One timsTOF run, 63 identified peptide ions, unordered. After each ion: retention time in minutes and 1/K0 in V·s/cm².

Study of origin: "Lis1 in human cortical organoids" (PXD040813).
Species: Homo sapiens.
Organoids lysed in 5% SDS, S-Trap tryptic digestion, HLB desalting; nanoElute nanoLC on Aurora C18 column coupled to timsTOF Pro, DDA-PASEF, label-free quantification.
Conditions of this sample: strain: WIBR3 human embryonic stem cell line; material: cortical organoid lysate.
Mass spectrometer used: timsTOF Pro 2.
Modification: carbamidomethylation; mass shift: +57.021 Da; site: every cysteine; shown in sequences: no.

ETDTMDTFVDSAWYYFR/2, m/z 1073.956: 91.1 min, 1/K0 1.140
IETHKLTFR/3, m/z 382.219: 15.3 min, 1/K0 0.701
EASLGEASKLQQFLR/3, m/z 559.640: 54.6 min, 1/K0 0.859
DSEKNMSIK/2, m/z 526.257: 6.3 min, 1/K0 0.809
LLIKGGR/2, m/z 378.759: 8.4 min, 1/K0 0.774
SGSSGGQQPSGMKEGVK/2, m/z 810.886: 6.7 min, 1/K0 0.973
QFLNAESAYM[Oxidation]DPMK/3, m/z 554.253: 64.6 min, 1/K0 0.784
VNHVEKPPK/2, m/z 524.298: 3.3 min, 1/K0 0.822
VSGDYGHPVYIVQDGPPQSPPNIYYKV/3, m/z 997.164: 60.4 min, 1/K0 0.994
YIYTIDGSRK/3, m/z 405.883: 21.1 min, 1/K0 0.708
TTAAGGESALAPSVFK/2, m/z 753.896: 44.6 min, 1/K0 0.983
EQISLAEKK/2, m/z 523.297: 10.1 min, 1/K0 0.843
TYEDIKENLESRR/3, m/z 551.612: 24.5 min, 1/K0 0.792
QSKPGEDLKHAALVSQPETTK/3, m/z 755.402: 23.3 min, 1/K0 0.933
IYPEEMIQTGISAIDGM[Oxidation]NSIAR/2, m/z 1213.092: 81.0 min, 1/K0 1.262
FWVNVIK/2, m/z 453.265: 53.9 min, 1/K0 0.798
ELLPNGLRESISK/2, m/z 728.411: 42.7 min, 1/K0 0.994
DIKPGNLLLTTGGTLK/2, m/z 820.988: 56.1 min, 1/K0 1.053
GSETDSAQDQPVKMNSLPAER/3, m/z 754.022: 31.9 min, 1/K0 0.869
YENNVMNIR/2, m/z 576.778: 28.7 min, 1/K0 0.911
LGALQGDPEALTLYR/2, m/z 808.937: 59.1 min, 1/K0 1.020
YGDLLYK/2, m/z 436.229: 31.6 min, 1/K0 0.750
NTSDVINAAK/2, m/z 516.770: 15.3 min, 1/K0 0.793
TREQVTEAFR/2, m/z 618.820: 15.6 min, 1/K0 0.901
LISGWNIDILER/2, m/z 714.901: 72.2 min, 1/K0 0.959
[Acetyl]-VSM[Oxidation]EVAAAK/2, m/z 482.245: 13.7 min, 1/K0 0.816
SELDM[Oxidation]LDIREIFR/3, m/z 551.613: 69.2 min, 1/K0 0.796
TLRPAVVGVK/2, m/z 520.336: 19.6 min, 1/K0 0.879
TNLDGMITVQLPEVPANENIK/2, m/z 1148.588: 72.3 min, 1/K0 1.199
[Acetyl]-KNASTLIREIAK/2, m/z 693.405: 56.1 min, 1/K0 0.998
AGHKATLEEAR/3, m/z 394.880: 3.8 min, 1/K0 0.742
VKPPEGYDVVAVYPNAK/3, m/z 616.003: 44.7 min, 1/K0 0.796
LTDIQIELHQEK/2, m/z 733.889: 36.3 min, 1/K0 0.996
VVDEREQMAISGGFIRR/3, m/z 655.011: 39.0 min, 1/K0 0.917
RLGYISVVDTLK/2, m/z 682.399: 51.9 min, 1/K0 0.999
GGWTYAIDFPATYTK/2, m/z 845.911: 66.8 min, 1/K0 1.057
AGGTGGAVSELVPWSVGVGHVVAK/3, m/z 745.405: 64.0 min, 1/K0 0.974
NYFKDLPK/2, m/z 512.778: 27.5 min, 1/K0 0.850
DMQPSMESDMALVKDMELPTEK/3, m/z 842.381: 70.6 min, 1/K0 0.953
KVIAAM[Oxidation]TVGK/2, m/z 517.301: 14.9 min, 1/K0 0.830
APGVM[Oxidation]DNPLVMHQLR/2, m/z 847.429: 49.7 min, 1/K0 1.060
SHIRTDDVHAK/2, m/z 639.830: 3.3 min, 1/K0 0.876
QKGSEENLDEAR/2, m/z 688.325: 6.5 min, 1/K0 0.903
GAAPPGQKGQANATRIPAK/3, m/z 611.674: 9.3 min, 1/K0 0.882
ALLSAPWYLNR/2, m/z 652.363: 62.8 min, 1/K0 0.935
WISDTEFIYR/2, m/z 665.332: 58.1 min, 1/K0 0.938
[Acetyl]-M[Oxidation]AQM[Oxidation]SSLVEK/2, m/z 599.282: 9.5 min, 1/K0 0.882
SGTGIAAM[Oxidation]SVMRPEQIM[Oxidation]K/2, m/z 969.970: 34.9 min, 1/K0 1.187
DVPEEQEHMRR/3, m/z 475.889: 8.4 min, 1/K0 0.714
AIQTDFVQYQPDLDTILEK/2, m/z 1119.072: 75.6 min, 1/K0 1.206
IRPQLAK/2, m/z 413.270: 7.5 min, 1/K0 0.794
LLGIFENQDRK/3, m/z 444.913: 41.4 min, 1/K0 0.727
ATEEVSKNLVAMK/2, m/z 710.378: 25.8 min, 1/K0 1.005
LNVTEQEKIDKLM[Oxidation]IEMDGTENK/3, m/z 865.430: 47.5 min, 1/K0 0.976
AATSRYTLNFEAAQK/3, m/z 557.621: 32.0 min, 1/K0 0.754
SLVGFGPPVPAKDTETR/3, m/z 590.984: 44.5 min, 1/K0 0.779
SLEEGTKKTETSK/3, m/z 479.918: 1.8 min, 1/K0 0.748
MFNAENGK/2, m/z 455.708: 9.5 min, 1/K0 0.746
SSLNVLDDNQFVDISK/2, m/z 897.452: 63.5 min, 1/K0 1.108
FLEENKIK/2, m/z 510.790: 16.7 min, 1/K0 0.849
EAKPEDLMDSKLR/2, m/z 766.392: 25.3 min, 1/K0 0.981
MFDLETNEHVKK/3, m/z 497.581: 24.6 min, 1/K0 0.728
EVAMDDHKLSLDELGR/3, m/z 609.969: 44.5 min, 1/K0 0.847